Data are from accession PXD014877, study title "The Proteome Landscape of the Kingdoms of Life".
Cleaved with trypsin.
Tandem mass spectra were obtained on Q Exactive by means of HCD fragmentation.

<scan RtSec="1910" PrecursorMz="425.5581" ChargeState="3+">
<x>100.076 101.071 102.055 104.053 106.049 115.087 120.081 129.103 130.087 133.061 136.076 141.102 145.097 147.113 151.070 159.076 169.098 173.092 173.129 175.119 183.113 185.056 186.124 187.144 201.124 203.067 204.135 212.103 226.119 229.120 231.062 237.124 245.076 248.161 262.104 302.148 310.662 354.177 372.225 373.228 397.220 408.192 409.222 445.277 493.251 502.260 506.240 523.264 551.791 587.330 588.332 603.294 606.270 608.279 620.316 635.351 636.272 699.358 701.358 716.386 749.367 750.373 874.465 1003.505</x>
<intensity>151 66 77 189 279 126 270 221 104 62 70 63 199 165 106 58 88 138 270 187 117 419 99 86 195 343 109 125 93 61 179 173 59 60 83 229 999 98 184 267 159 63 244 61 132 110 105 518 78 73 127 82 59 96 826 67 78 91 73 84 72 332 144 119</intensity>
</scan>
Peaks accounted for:
147.113,y1 +K
204.135,y2 +G
445.277,y4 +LQ
874.465,y7 +DEK[Carbamidomethyl]
1003.505,y8 +E
502.260,y8^2
551.791,y9^2 +V
173.092,b2 +AT
129.103,y1-H2O
130.087,y1-NH3
186.124,y2-H2O
493.251,y8-H2O^2
145.097,a2
101.071,Imm-Q
102.055,Imm-E
Possible sequences:
- ATVEDEK[Carbamidomethyl]LQGK - 35%
Observed mass: 1273.652 Da